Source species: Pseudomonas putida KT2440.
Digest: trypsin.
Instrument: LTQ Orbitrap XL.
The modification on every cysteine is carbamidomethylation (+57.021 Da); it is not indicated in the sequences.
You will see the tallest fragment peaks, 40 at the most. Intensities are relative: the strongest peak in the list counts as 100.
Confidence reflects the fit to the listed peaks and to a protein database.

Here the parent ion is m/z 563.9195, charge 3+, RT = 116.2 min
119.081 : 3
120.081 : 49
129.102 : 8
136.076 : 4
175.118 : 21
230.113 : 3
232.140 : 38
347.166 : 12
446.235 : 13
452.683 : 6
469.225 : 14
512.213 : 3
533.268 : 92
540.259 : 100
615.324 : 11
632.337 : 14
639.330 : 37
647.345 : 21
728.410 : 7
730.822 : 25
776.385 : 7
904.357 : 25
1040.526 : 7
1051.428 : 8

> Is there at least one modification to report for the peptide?
None.

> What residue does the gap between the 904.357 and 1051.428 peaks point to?
A gap of 147.071 fits phenylalanine (F), residue mass 147.068.

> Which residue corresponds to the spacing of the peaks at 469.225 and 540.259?
Here the gap is 71.034, a match for alanine (A) with its residue mass of 71.037.

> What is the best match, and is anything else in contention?
TQCRDENFVAYMR, 99%

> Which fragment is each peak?
imm F at 120.08; imm Y at 136.08; y1 at 175.12; b2 at 230.11; b7^2 at 452.68; y3 at 469.23; y4 at 540.26; y5 at 639.33; y11^2 at 730.82; b7 at 904.36; b8 at 1051.43

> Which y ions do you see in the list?
y1, y3, y4, y5 and y11.

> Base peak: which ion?
m/z 540.259 is assigned as y4, that is, the last 4 residues (AYMR), charge 1+.